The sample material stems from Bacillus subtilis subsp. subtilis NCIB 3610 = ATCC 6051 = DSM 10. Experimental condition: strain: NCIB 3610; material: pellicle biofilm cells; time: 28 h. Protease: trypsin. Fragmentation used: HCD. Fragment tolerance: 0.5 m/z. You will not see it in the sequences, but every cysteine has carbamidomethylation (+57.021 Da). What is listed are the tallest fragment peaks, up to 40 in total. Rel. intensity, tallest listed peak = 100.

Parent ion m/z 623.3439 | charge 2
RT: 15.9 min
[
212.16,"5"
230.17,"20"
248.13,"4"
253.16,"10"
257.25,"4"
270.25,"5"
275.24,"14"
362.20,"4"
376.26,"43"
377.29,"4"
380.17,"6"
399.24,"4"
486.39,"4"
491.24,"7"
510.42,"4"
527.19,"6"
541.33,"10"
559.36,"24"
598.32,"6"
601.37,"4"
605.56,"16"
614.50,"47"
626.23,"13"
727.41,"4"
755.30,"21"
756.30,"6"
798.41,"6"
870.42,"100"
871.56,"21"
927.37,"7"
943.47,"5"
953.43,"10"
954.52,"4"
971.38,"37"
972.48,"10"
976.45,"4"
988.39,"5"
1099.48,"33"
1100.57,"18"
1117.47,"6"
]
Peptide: LREQVEDTKK - 99%
Elemental formula: C52H92N16O19; Calculated mass: 1244.6725 Da; Precursor error: +0.6 ppm; Explained intensity: 80%; Bond coverage: 8 of 9; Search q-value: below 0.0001; From protein: Negative regulator of genetic competence ClpC/MecB (clpC, P37571); Observed mass: 1244.673 Da; Order not shown by the fragments: L1-R2
What each peak is:
y2 275.24
y3 376.26
y4 491.24
y8 976.45
b2 270.25
b3 399.24
b4 527.19
b5 626.23
b6 755.30
b7 870.42
b8 971.38
b9 1099.48
y2-H2O 257.25
b2-NH3 253.16
b8-H2O 953.43
b9-H2O^2 541.33
a5 598.32
a6 727.41
a8 943.47
parent-H2O^2 614.50
y3 13C 377.29
b6 13C 756.30
b7 13C 871.56
b8-H2O 13C 954.52
b8 13C 972.48
b9 13C 1100.57